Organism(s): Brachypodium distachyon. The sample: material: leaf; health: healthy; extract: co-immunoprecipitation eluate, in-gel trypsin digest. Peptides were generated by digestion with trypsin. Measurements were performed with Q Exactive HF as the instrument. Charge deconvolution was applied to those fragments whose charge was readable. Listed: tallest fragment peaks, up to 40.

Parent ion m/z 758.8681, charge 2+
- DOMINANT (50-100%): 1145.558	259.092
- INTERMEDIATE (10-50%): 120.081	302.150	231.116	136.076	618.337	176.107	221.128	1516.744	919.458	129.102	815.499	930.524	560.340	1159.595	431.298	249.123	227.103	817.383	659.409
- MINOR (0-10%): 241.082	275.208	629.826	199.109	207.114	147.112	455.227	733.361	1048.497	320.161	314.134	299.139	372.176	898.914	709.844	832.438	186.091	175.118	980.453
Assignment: EELPESVDWREK (99%)
Mods: none; Elemental formula: C66H101N17O24; Share of listed intensity explained: 41%; Cleavages seen: 8 of 11; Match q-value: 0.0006; From protein: Oryzain alpha chain (LOC100831807, I1J2L7); Protein positions: 129-140; Peptide ends: one end was not made by the enzyme; Residues whose order the peaks leave open: W9-E11
Peak annotations:
147.112 → y1
618.337 → y4
733.361 → y5
832.438 → y6
919.458 → y7
1048.497 → y8
1145.558 → y9
629.826 → y10^2
259.092 → b2
372.176 → b3
129.102 → y1-18
241.082 → b2-18
314.134 → int(PES)